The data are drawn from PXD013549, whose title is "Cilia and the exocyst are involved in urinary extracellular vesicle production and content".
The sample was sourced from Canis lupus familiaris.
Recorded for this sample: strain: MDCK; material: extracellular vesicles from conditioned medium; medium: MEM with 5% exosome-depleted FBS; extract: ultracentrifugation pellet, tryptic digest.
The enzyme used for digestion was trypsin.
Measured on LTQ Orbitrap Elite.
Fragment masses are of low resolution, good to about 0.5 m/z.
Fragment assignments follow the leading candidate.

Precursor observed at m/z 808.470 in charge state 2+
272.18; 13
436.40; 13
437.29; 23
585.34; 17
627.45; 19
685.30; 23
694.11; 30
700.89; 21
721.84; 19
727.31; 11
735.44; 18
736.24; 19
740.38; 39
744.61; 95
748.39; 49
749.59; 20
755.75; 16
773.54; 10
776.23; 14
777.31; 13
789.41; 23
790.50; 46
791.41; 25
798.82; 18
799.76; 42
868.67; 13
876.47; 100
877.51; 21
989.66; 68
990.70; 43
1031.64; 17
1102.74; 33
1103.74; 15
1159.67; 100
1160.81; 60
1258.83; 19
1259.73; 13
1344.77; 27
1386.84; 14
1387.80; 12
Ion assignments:
* 876.47 = y7
* 1159.67 = y10
* 744.61 = y13^2+
* 989.66 = y8
* 1160.81 = y10 isotope
* 748.39 = y6
* 990.70 = y8 isotope
* 799.76 = parent-H2O^2+
* 740.38 = b7
* 1102.74 = y9
* 694.11 = y12^2+
* 1344.77 = b12
* 877.51 = y7 isotope
* 749.59 = y6 isotope
* 1258.83 = y11
* 627.45 = b6
* 735.44 = y13-H2O^2+
* 1031.64 = b9
* 585.34 = y5
* 1103.74 = y9 isotope
* 1386.84 = y12
* 868.67 = b8
* 1259.73 = y11 isotope
* 272.18 = y2
* 1387.80 = y12 isotope
Ranking:
- KTQVGLIQYANKPR, probability 0.99
PTMs: none
Intensity explained: 75%
Bond coverage: 10 of 13
Neutral mass: 1614.925 Da
Residues the ladder does not order: A10-K12, P13-R14